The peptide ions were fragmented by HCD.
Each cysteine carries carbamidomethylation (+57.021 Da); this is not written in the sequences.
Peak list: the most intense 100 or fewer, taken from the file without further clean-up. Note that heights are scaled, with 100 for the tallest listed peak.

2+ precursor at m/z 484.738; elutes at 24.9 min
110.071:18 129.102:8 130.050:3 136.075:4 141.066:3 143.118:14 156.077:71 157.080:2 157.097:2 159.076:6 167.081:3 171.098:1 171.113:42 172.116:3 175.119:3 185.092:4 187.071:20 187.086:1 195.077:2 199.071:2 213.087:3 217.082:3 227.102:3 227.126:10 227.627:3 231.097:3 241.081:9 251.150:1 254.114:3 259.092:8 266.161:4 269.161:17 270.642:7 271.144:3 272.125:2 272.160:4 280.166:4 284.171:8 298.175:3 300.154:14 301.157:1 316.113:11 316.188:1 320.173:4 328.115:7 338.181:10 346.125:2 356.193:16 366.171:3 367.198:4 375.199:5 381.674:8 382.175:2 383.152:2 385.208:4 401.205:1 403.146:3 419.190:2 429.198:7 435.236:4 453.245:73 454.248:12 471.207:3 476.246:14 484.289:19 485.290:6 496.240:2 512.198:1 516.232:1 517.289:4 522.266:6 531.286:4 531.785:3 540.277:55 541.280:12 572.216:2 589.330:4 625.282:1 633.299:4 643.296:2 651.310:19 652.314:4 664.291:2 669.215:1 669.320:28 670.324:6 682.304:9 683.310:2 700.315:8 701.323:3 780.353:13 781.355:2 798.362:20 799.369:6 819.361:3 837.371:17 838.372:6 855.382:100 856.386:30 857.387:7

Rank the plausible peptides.
LGEESPSLH (prob. 0.99)

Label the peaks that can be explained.
y_1 = 156.077, y_2 = 269.161, y_3 = 356.193, y_4 = 453.245, y_4(2+) = 227.126, y_5 = 540.277, y_5(2+) = 270.642, y_6 = 669.320, y_7 = 798.362, y_8 = 855.382, b_2 = 171.113, b_3 = 300.154, b_4 = 429.198, b_5 = 516.232, b_7 = 700.315, y_2-18 = 251.150, y_3-18 = 338.181, y_4-18 = 435.236, y_5-18 = 522.266, y_6-18 = 651.310, y_7-18 = 780.353, y_8-18 = 837.371, y_8-18(2+) = 419.190, b_7-18 = 682.304, a_2 = 143.118, a_3 = 272.160, a_4 = 401.205, internal SP-28 = 157.097, internal GE-28 = 159.076, internal SP-18 = 167.081, internal SP = 185.092, internal GE = 187.071, internal ES-18 = 199.071, internal ES = 217.082, internal EE-28 = 231.097, internal EE-18 = 241.081, internal SPS-18 = 254.114, internal EE = 259.092, internal SPS = 272.125, internal PSL-18 = 280.166, internal PSL = 298.175, internal GEE = 316.113, internal EES-18 = 328.115, internal EES = 346.125, internal SPSL = 385.208, internal GEES = 403.146, imm(H) = 110.071, y_1 iso1 = 157.080, b_2 iso1 = 172.116, y_4(2+) iso1 = 227.627, y_5(2+) iso1 = 271.144, b_3 iso1 = 301.157, y_4 iso1 = 454.248, y_5 iso1 = 541.280, y_6-18 iso1 = 652.314, y_6 iso1 = 670.324, b_7-18 iso1 = 683.310, b_7 iso1 = 701.323, y_7-18 iso1 = 781.355, y_7 iso1 = 799.369, y_8-18 iso1 = 838.372, y_8 iso1 = 856.386, y_8 iso2 = 857.387

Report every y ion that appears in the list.
y1, y2, y3, y4, y5, y6, y7 and y8.